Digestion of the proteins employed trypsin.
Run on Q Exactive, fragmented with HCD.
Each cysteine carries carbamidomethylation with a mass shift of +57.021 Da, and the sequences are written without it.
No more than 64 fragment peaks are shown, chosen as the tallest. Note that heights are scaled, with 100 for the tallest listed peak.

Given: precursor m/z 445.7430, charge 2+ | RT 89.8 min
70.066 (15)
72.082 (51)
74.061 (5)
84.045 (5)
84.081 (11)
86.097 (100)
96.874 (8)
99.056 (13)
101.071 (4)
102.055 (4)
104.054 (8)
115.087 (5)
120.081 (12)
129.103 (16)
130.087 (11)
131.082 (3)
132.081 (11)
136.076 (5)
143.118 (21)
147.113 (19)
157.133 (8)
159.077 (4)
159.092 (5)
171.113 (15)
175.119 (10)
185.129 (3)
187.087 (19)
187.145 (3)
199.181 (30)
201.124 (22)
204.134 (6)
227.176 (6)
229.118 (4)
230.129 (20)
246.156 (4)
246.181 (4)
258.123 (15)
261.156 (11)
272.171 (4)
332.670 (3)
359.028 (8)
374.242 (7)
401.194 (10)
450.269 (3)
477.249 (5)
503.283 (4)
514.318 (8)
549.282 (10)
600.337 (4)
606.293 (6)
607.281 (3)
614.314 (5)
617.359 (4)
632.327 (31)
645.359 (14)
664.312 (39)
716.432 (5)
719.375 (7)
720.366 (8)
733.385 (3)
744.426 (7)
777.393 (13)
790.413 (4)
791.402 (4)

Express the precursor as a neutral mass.
889.471 Da, from (m/z − 1.00728) × 2.

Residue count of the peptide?
The peptide has 7 residues.

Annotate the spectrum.
74.061 = imm. T, 86.097 = imm. L/I, 175.119 = y1, 199.181 = a2, 227.176 = b2, 549.282 = y4, 664.312 = y5, 777.393 = y6

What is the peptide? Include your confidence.
ILDCTLR [0.95]

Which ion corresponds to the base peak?
The signal at m/z 86.097 is annotated imm. L/I: the immonium ion of leucine or isoleucine.

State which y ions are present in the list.
y1, y4, y5 and y6.